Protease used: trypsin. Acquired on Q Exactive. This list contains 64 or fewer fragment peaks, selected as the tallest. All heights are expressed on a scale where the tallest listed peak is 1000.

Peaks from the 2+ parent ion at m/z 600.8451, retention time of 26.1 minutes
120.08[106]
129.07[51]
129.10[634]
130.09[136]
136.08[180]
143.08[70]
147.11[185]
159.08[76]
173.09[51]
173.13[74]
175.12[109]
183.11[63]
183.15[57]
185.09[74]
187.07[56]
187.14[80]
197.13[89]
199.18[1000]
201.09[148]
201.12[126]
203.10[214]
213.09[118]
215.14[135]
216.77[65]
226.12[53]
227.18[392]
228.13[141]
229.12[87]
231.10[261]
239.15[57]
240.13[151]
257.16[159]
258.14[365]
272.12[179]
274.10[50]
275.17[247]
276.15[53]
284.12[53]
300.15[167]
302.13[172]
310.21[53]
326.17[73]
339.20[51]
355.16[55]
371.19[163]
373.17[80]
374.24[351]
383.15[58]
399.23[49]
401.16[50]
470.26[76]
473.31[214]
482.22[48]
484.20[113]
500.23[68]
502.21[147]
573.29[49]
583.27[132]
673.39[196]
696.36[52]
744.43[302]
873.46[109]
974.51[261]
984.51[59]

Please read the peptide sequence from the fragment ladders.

The precursor sits at m/z 600.8451 with charge 2+, so the neutral mass is 1199.676 Da.

Here is the y series, read from the C-terminus and starting from water plus a proton (19.018):
y1 147.11: +128.09 = K
y2 275.17: +128.06 = Q
y3 374.24: +99.07 = V
y4 473.31: +99.07 = V
y6 673.39: +200.08 = a gap that may be A + E, or C + P (this step gives no order)
y7 744.43: +71.04 = A
y8 873.46: +129.03 = E
y9 974.51: +101.05 = T
Between the last y ion and the whole peptide (MH+): 226.17 = possibly L/I + L/I

Sequence with mass gaps: <gap 226.17>TEA<gap 200.08>VVQK.

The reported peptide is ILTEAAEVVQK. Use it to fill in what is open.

226.17 = IL (calculated 226.168)
200.08 = AE (calculated 200.080)
Calculated mass 1199.676 Da; observed 1199.676 Da.

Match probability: 0.99
Annotation: 147.11 y(1) | 275.17 y(2) | 374.24 y(3) | 473.31 y(4) | 673.39 y(6) | 744.43 y(7) | 873.46 y(8) | 974.51 y(9) | 227.18 b(2) | 129.10 y(1)-18 | 130.09 y(1)-17 | 257.16 y(2)-18 | 258.14 y(2)-17 | 310.21 b(3)-18 | 199.18 a(2) | 143.08 AA internal | 173.09 EA-28 internal | 187.14 LT-28 internal | 197.13 LT-18 internal | 201.09 EA internal | 201.12 EV-28 internal | 203.10 TE-28 internal | 213.09 TE-18 internal | 215.14 LT internal | 228.13 VQ internal | 229.12 EV internal | 231.10 TE internal | 272.12 EAA internal | 284.12 TEA-18 internal | 300.15 AEV internal | 302.13 TEA internal | 371.19 AAEV internal | 373.17 TEAA internal